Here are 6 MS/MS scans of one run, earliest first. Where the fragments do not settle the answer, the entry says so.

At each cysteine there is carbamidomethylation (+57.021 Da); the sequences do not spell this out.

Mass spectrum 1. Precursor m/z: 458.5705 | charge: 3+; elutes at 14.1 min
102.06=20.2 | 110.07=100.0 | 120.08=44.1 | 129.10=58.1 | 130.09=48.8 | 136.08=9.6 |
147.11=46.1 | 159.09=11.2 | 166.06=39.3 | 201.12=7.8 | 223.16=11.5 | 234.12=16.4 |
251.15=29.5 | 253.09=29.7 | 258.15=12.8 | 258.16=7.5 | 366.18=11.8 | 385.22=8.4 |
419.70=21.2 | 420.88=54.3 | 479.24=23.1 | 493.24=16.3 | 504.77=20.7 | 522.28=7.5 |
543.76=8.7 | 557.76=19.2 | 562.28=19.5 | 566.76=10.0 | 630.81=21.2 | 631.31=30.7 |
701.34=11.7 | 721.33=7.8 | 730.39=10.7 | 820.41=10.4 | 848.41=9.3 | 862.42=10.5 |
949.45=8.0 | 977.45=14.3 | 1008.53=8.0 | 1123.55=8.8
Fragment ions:
147.11 y1
1008.53 y7
504.77 y7++
1123.55 y8
562.28 y8++
630.81 y9++
420.88 y9+++
251.15 b2
366.18 b3
129.10 y1-H2O
130.09 y1-NH3
258.15 y2-H2O
721.33 y5-H2O
820.41 b6-NH3
223.16 a2
253.09 internal HD
385.22 internal DIR
522.28 internal HDIR
102.06 imm E
110.07 imm H
120.08 imm F
159.09 imm W
631.31 y9++ M+1
Suggested sequence: IHDIRW(ox)NFEK [0.40]

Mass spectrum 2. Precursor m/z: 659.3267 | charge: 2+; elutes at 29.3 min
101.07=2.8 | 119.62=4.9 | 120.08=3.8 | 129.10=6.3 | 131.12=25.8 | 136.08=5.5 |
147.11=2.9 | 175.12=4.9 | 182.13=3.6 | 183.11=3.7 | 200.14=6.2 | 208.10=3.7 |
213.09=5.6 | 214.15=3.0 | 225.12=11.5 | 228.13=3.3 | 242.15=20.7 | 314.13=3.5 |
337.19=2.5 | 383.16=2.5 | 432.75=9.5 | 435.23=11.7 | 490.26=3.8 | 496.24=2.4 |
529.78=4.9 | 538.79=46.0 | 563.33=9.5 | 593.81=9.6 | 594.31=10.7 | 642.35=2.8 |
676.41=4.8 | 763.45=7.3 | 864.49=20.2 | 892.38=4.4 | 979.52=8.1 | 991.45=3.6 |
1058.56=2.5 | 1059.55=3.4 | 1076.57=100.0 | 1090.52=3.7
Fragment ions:
147.11 y1
337.19 y2
892.38 y6
991.45 y7
1090.52 y8
228.13 b2
129.10 y1-H2O
101.07 a1
200.14 a2
136.08 imm Y
Suggested sequence: QVVVNDYYW(kyn)K [0.40]

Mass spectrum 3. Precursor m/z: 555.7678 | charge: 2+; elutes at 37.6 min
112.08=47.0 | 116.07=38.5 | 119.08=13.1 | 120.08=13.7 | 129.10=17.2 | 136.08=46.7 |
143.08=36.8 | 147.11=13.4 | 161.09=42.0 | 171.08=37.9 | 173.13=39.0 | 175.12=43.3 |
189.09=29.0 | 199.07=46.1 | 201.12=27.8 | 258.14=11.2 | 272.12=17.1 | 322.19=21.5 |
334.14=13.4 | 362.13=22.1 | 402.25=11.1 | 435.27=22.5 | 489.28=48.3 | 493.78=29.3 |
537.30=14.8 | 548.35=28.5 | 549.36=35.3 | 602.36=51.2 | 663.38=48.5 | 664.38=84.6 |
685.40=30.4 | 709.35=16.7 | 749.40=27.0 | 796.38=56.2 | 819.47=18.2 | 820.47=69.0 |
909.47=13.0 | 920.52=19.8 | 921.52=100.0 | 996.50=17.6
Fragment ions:
175.12 y1
402.25 y3
489.28 y4
602.36 y5
749.40 y6
199.07 b2
362.13 b3
685.40 y6-CH4SO
171.08 a2
334.14 a3
136.08 imm Y
Suggested sequence: (+26)-DGYM(ox)LSLNR [0.85]

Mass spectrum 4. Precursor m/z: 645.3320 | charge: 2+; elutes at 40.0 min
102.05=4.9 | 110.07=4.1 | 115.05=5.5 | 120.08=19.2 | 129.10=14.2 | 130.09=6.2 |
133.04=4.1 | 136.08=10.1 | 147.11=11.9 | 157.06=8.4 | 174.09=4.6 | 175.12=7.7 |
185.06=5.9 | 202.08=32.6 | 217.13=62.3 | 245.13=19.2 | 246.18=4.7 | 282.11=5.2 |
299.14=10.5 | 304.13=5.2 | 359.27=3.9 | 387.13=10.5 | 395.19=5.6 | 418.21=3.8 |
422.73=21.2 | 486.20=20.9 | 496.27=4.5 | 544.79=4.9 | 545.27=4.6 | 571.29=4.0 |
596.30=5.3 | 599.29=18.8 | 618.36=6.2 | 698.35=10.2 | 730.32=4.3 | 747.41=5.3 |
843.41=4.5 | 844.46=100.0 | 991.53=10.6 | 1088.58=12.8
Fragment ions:
147.11 y1
246.18 y2
359.27 y3
618.36 y5
747.41 y6
844.46 y7
422.73 y7++
991.53 y8
496.27 y8++
1088.58 y9
544.79 y9++
202.08 b2
299.14 b3
129.10 y1-H2O
130.09 y1-NH3
185.06 b2-NH3
282.11 b3-NH3
174.09 a2
217.13 internal PF-CO
245.13 internal PF
387.13 internal PEC
486.20 internal PECV
599.29 internal PECVI
698.35 internal PECVIV
730.32 internal PFPECV
102.05 imm E
120.08 imm F
133.04 imm C(cam)
Suggested sequence: SNPFPECVIVK [0.99]

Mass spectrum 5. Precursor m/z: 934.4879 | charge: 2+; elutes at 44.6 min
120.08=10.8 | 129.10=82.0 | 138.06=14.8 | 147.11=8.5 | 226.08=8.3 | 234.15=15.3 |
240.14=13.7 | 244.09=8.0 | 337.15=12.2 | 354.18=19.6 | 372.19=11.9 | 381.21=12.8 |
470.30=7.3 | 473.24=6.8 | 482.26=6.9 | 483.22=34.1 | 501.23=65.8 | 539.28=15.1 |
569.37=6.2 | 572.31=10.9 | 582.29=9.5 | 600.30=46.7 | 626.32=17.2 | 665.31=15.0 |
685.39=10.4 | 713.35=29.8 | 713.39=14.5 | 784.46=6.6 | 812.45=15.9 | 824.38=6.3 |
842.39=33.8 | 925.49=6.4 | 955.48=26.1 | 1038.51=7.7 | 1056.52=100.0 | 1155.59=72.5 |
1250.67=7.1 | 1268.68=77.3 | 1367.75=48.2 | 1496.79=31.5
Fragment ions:
147.11 y1
234.15 y2
381.21 y3
482.26 y4
539.28 y5
626.32 y6
713.35 y7
842.39 y8
955.48 y9
1056.52 y10
1155.59 y11
1268.68 y12
1367.75 y13
1496.79 y14
244.09 b2
372.19 b3
501.23 b4
600.30 b5
713.39 b6
812.45 b7
129.10 y1-H2O
824.38 y8-H2O
1038.51 y10-H2O
1250.67 y12-H2O
226.08 b2-H2O
354.18 b3-H2O
483.22 b4-H2O
582.29 b5-H2O
473.24 a4
572.31 a5
685.39 a6
784.46 a7
925.49 precursor-H2O++
470.30 internal KEVL
120.08 imm F
Suggested sequence: (fo)-SQKEVLVTIESSGTFSK [0.85]

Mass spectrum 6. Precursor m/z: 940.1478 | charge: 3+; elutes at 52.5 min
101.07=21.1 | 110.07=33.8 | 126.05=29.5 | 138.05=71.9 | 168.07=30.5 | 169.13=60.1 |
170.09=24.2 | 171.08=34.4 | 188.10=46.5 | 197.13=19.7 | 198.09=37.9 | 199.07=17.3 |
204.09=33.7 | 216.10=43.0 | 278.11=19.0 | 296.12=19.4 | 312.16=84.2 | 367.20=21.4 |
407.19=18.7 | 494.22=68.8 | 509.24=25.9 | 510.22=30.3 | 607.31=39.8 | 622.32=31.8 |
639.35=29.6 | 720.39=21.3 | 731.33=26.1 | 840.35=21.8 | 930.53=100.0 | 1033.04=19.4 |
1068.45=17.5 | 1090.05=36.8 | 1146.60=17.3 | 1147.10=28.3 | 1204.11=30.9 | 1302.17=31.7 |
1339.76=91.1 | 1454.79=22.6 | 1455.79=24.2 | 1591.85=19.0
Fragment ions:
407.19 y3
494.22 y4
607.31 y5
720.39 y6
930.53 y8
1339.76 y12
1454.79 y13
1591.85 y14
1090.05 y20++
1146.60 y21++
1204.11 y22++
1302.17 y24++
216.10 b2
198.09 b2-H2O
199.07 b2-NH3
296.12 b3-NH3
509.24 b5-H2O
510.22 b5-NH3
622.32 b6-H2O
731.33 b14-H2O++
101.07 a1
188.10 a2
169.13 internal PV-CO
197.13 internal PV
312.16 internal PVD
110.07 imm H
1147.10 y21++ M+1
1455.79 y13 M+1
Suggested sequence: QSPVDIDTATAQHDPALQPLLISYD(-h2o)K [0.35]

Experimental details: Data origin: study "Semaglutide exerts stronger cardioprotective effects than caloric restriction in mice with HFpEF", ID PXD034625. Derived from Mus musculus. Proteins from plasma digested with trypsin, peptides fractionated offline (Dionex Ultimate 3000), separated by Easy-nLC 1200 and measured on Orbitrap Exploris 480 or Q Exactive HF; DDA library runs, DIA for samples. Conditions of this sample: material: blood plasma. Enzymatic digestion was performed using trypsin. The peptide ions were fragmented by HCD.